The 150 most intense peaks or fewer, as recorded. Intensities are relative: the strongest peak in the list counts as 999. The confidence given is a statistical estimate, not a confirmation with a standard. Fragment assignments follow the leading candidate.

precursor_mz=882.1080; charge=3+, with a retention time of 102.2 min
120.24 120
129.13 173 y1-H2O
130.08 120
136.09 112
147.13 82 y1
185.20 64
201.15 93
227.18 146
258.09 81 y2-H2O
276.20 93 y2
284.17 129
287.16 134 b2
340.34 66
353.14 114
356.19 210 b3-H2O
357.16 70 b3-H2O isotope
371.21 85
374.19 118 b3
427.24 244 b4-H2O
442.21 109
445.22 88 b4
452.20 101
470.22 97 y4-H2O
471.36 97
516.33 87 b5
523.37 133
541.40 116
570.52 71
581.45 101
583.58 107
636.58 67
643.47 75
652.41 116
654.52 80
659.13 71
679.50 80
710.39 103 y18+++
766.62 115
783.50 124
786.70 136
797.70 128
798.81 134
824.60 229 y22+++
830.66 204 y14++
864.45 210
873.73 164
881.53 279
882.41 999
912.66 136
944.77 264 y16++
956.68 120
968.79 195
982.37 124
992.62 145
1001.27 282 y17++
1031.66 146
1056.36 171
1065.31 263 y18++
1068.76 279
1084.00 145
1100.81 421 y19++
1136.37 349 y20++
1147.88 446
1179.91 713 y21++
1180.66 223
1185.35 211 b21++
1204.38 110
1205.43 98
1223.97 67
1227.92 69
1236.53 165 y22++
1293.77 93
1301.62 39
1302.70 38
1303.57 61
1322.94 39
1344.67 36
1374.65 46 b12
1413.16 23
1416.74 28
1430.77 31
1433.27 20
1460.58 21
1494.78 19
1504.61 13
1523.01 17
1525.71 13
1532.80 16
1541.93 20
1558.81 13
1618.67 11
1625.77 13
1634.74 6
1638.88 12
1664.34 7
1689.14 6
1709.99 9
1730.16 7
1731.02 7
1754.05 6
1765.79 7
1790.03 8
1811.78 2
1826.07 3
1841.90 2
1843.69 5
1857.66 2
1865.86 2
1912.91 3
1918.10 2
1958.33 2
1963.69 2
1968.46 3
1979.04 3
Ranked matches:
- (+42.01)-MISAAQLLDELM(+15.99)GRDRNLAPDEK: 99%
Molecular formula: C110H186N32O39S2
Intensity explained: 38%
Source protein: Luc7-like protein 3 (LUC7L3, O95232)
Protein positions: 1-23
Organism: Homo sapiens

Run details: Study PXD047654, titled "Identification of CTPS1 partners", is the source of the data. Derived from Homo sapiens. Conditions of this sample: strain: HEK293T; material: cells; extract: GFP-Trap immunoprecipitate, on-bead tryptic digest. Digestion of the proteins employed trypsin. Instrument: Orbitrap Fusion (fragmentation by HCD). Fragment m/z values are accurate only to about 0.5.